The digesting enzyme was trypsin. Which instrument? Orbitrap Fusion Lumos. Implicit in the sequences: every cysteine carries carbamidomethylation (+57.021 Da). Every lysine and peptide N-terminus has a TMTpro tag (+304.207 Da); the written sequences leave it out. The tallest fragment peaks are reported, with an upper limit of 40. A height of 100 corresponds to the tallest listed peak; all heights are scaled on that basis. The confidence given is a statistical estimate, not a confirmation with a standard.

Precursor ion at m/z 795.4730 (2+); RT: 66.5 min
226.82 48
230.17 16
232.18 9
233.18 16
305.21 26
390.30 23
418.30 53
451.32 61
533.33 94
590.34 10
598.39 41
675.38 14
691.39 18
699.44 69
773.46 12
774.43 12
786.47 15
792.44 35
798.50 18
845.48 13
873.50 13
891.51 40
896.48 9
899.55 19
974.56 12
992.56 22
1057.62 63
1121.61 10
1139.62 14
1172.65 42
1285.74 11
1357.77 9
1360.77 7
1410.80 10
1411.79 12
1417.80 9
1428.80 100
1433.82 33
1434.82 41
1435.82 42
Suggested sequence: IN[Deamidated]GTTVTFK (confidence 99%)
Formula: C60[13C]14H122N12[15N]4O21 | Theoretical neutral mass: 1588.9322 Da | Precursor mass error: -0.4 ppm | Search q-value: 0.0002 | From protein: Large ribosomal subunit protein bL9 (rplI, Q6MRP1) | Organism: Bdellovibrio bacteriovorus | Order taken from the database: none
Annotated peaks:
- 305.21: whole tag
- 390.30: a1
- 418.30: b1
- 451.32: y1
- 533.33: b2
- 590.34: b3
- 598.39: y2
- 691.39: b4
- 699.44: y3
- 774.43: b5-H2O
- 786.47: precursor-H2O(2+)
- 792.44: b5
- 798.50: y4
- 873.50: b6-H2O
- 891.51: b6
- 899.55: y5
- 974.56: b7-H2O
- 992.56: b7
- 1057.62: y7
- 1121.61: b8-H2O
- 1139.62: b8
- 1172.65: y8